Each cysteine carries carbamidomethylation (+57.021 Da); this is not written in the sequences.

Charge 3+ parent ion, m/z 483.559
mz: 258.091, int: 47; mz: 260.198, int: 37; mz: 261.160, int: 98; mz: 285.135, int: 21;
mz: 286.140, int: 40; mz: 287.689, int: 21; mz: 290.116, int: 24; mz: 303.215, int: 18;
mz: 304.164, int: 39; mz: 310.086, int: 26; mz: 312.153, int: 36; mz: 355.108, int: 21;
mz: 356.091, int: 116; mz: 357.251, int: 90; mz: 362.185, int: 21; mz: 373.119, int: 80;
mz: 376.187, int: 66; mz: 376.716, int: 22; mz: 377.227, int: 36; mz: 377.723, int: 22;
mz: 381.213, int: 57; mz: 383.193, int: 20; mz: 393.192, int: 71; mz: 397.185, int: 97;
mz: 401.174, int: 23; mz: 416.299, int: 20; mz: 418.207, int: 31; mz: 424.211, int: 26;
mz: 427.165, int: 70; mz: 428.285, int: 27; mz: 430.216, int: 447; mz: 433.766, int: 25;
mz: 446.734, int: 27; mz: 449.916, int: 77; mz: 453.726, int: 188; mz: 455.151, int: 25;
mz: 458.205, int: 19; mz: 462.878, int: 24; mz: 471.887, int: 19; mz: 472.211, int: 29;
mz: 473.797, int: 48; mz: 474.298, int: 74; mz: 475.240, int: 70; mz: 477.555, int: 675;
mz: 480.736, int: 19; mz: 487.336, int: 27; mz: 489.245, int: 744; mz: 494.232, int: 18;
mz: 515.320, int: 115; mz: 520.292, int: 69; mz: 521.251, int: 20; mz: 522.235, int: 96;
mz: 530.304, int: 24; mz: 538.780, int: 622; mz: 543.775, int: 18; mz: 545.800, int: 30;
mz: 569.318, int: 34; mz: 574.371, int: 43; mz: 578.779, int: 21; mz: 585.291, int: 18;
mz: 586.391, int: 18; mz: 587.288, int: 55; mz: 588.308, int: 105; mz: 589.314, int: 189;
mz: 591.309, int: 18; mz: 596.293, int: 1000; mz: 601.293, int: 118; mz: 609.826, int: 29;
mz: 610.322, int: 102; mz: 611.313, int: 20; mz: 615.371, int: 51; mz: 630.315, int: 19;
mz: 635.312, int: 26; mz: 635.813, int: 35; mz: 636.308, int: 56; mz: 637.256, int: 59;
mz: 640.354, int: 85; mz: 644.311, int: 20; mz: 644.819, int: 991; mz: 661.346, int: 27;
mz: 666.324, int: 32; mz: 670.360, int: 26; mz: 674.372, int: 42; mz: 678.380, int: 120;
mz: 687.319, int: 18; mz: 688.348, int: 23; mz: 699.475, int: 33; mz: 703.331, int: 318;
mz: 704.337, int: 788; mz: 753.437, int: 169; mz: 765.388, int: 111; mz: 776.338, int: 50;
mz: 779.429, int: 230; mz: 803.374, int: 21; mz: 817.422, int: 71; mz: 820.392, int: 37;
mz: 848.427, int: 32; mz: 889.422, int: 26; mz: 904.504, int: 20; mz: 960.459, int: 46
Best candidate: CPDVAIRDEMSR - secure, 99%
Modified residues: only the fixed ones
Molecular formula: C57H97N19O21S2
Monoisotopic mass: 1447.6548 Da
Intensity explained: 54%
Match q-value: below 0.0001
Protein: Chorismate synthase (aroC, Q1D6K7)
Species: Myxococcus xanthus
Precursor neutral mass: 1447.655 Da
Matched peaks:
* 258.09 = b2
* 286.14 = int DVA
* 312.15 = int PDV
* 355.11 = b3-18
* 373.12 = b3
* 383.19 = int PDVA
* 393.19 = y3
* 397.19 = y6^2+
* 430.22 = y11^3+
* 453.73 = y7^2+
* 477.56 = precursor-18^3+
* 480.74 = y8-17^2+
* 489.25 = y8^2+
* 522.24 = y4
* 538.78 = y9^2+
* 587.29 = y10-18^2+
* 596.29 = y10^2+
* 635.81 = y11-18^2+
* 636.31 = y11-17^2+
* 637.26 = y5
* 644.82 = y11^2+
* 776.34 = y6-17
* 889.42 = y7-17
* 960.46 = y8-17
Probable co-eluting peptide: GMTYSAPIK (2+, m/z 484.25): y2 260.20, b3 290.12, y3 357.25, y4 428.29, y5 515.32, y6 678.38, y7 779.43

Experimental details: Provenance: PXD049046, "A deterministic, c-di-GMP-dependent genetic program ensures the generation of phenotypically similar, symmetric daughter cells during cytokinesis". The material is from Myxococcus xanthus. The sample: material: cells; treatment: biotin 100 µM and cephalexin 35 µg/ml; time: 4 h; medium: 1% CTT liquid medium; extract: streptavidin enrichment of biotinylated proteins, on-bead tryptic digest. The digest was prepared with trypsin. Recorded with HCD fragmentation (instrument: Orbitrap Exploris 480).